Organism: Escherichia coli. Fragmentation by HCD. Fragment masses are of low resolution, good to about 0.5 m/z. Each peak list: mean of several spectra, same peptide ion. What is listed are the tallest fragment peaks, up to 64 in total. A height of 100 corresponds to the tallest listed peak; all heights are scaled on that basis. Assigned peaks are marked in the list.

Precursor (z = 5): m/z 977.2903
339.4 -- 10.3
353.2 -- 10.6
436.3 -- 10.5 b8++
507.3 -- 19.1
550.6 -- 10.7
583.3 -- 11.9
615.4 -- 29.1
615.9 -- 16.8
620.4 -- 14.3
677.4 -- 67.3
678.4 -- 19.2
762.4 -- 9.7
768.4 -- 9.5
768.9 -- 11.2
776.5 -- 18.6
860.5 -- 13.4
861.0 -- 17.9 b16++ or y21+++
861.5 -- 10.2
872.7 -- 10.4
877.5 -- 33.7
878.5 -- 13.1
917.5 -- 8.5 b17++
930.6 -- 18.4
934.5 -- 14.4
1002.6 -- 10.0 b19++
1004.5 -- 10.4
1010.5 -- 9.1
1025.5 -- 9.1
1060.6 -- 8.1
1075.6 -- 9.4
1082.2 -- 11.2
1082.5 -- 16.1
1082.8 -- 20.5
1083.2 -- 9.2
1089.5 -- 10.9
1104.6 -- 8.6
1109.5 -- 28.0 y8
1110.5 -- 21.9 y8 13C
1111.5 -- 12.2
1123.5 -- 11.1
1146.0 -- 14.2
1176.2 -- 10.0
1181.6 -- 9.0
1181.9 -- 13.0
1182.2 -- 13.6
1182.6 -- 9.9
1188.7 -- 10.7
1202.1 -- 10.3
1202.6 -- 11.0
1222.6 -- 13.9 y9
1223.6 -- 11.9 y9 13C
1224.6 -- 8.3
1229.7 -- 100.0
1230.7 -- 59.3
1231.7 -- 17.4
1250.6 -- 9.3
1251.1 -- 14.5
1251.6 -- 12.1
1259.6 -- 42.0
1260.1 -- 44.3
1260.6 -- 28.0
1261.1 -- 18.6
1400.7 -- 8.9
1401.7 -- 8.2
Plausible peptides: {"HFSTTPAEKN(deam)LPVLLALIGIWYN(deam)NFFGAETEAILPYDQYMHR": "45%", "HFSTTPAEKN(deam)LPVLLALIGIWYNN(deam)FFGAETEAILPYDQYMHR": "45%"}
From protein: Glucose-6-phosphate isomerase (pgi, P0A6T1)
Protein positions: 303-344
Species: Escherichia coli